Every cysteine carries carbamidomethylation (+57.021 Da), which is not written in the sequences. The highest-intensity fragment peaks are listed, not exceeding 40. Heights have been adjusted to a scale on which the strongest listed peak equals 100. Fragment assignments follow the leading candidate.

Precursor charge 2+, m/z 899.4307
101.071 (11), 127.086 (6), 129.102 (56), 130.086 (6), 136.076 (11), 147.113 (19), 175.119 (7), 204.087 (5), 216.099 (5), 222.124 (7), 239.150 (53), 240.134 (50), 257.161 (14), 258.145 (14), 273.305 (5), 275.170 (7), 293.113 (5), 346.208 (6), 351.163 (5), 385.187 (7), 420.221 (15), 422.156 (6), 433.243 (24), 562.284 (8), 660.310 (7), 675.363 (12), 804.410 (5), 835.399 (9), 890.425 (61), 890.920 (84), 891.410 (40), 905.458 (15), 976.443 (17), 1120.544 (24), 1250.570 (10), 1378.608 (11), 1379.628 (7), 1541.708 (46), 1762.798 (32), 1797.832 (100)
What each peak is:
147.113: y1
275.170: y2
346.208: y3
433.243: y4
562.284: y5
675.363: y6
804.410: y7
905.458: y8
1120.544: y10
1541.708: y13
835.399: y14 2+
257.161: b2
420.221: b3
129.102: y1-H2O
130.086: y1-NH3
258.145: y2-NH3
239.150: b2-H2O
240.134: b2-NH3
660.310: b5-H2O
976.443: b8-H2O
101.071: a1
890.425: precursor-H2O 2+
890.920: precursor-NH3 2+
216.099: internal SQ
293.113: internal YE
422.156: internal YEE
136.076: imm. Y
Best candidate: QKYEESQTELESAQK, 0.99
Formula: C75H120N20O31
Theoretical neutral mass: 1796.8428 Da
Error: +2.2 ppm
Matched intensity: 71%
Cleavages seen: 12 of 14
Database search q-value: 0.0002
Neutral mass: 1796.847 Da
Residues the ladder does not order: S6-Q7

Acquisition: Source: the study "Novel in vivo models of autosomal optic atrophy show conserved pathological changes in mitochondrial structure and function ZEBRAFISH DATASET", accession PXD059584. organism=Danio rerio. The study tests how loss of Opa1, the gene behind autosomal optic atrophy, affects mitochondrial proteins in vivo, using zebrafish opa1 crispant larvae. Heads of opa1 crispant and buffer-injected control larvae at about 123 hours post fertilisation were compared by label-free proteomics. The sample: material: larval heads. For digestion, trypsin was used. The spectra were recorded on Q Exactive. Fragment peaks have been charge-reduced to 1+ wherever their charge could be determined.